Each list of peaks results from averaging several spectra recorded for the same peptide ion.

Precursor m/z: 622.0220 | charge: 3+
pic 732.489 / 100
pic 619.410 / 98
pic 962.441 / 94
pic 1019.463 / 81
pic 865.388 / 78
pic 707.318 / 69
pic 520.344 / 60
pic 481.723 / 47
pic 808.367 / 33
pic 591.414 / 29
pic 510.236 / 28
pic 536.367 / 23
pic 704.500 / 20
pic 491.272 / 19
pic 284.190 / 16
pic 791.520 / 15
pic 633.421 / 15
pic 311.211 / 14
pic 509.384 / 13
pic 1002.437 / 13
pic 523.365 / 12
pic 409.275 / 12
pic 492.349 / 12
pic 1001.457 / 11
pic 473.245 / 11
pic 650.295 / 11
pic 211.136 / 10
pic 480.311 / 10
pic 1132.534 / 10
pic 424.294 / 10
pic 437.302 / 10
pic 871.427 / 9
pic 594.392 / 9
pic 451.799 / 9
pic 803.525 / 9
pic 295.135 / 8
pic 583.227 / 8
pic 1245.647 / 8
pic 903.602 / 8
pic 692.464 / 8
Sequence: PLVPLVLIGPGTGC[Carbamidomethyl]APFR - 99%
Monoisotopic mass: 1863.0441 Da | Matched intensity: 81%
Annotation:
pic 732.489 / 100 = b7+
pic 619.410 / 98 = b6+
pic 962.441 / 94 = y9+
pic 1019.463 / 81 = y10+
pic 865.388 / 78 = y8+
pic 707.318 / 69 = y6+
pic 520.344 / 60 = b5+
pic 481.723 / 47 = y9++
pic 808.367 / 33 = y7+
pic 591.414 / 29 = a6+
pic 510.236 / 28 = y10++
pic 536.367 / 23 = int. PLVLI
pic 704.500 / 20 = a7+
pic 491.272 / 19 = ?
pic 284.190 / 16 = int. LIG
pic 791.520 / 15 = ?
pic 633.421 / 15 = ?
pic 311.211 / 14 = ?
pic 509.384 / 13 = ?
pic 1002.437 / 13 = y10-NH3+
pic 523.365 / 12 = ?
pic 409.275 / 12 = int. VPLV
pic 492.349 / 12 = a5+
pic 1001.457 / 11 = y10-H2O+
pic 473.245 / 11 = y4-NH3+
pic 650.295 / 11 = y5+
pic 211.136 / 10 = ?
pic 480.311 / 10 = ?
pic 1132.534 / 10 = y11+
pic 424.294 / 10 = ?
pic 437.302 / 10 = ?
pic 871.427 / 9 = ?
pic 594.392 / 9 = ?
pic 451.799 / 9 = ?
pic 803.525 / 9 = ?
pic 295.135 / 8 = ?
pic 583.227 / 8 = ?
pic 1245.647 / 8 = y12+
pic 903.602 / 8 = ?
pic 692.464 / 8 = ?

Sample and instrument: The sample was obtained from Zea mays. Fragmented by CID.